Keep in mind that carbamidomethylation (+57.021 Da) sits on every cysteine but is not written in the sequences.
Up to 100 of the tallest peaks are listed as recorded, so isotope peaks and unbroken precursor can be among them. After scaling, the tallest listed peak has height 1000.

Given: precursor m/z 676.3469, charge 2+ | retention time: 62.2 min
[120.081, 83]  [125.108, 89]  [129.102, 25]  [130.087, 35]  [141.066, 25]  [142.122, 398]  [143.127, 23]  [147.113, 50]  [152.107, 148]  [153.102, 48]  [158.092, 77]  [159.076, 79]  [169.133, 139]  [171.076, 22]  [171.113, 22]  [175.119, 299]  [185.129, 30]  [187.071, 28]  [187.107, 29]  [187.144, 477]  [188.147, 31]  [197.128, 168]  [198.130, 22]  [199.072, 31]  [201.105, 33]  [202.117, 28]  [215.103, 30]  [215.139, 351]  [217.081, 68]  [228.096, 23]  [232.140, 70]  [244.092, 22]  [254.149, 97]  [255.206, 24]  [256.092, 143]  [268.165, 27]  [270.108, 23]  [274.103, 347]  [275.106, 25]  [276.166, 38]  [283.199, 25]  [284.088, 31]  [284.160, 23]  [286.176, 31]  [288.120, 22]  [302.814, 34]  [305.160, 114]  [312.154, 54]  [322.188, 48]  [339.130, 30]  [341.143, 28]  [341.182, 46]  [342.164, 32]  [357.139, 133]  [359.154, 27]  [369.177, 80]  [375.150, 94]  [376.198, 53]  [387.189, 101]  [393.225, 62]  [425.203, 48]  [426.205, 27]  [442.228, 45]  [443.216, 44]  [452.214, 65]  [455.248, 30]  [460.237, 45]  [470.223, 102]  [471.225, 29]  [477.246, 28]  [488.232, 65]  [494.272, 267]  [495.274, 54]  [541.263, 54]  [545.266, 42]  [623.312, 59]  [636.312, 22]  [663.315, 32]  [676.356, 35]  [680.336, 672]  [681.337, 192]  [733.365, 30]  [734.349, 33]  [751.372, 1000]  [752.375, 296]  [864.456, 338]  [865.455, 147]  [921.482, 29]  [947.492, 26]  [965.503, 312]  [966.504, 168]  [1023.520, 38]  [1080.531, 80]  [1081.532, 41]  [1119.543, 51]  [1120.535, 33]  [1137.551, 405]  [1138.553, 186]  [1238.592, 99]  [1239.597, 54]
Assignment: LTGDTLAGETAFR
Conf.: 0.99
Runners-up: none
Modified residues: none; Elemental formula: C58H94N16O21; Calculated mass: 1350.6779 Da; Error: +1.0 ppm; Bonds covered: 12 of 12; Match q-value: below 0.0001; Precursor neutral mass: 1350.679 Da; Order not shown by the fragments: none
Peak labels:
ion	m/z
F immonium	120.081
internal TG-H2O	141.066
y1-NH3	158.092
internal TG	159.076
y1	175.119
internal LA	185.129
internal GE	187.071
a2	187.144
a2 13C	188.147
b2-H2O	197.128
b2-H2O 13C	198.130
internal DT-H2O	199.072
b2	215.139
internal DT	217.081
b3-H2O	254.149
internal TGD-H2O	256.092
internal TLA-H2O	268.165
internal GET-H2O	270.108
internal TGD	274.103
internal TGD 13C	275.106
internal TLA	286.176
internal GET	288.120
y2-NH3	305.160
y2	322.188
internal AGET	359.154
b4-H2O	369.177
internal TGDT	375.150
y3-NH3	376.198
b4	387.189
y3	393.225
a5	460.237
b5-H2O	470.223
b5-H2O 13C	471.225
y4-NH3	477.246
b5	488.232
y4	494.272
y4 13C	495.274
y5	623.312
y6-NH3	663.315
y6	680.336
y6 13C	681.337
y7-H2O	733.365
y7-NH3	734.349
y7	751.372
y7 13C	752.375
y8	864.456
y8 13C	865.455
y9-H2O	947.492
y9	965.503
y9 13C	966.504
y10	1080.531
y10 13C	1081.532
y11-H2O	1119.543
y11	1137.551
y11 13C	1138.553
y12	1238.592
y12 13C	1239.597

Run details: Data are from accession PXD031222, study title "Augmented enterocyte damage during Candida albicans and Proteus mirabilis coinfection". Organisms in this study: Candida albicans and Proteus mirabilis HI4320. Experimental condition: strain: HI4320; medium: KBM cell culture medium; treatment: none (unconditioned medium); time: 5 h. Protease: trypsin. The instrument in this experiment was Q Exactive HF.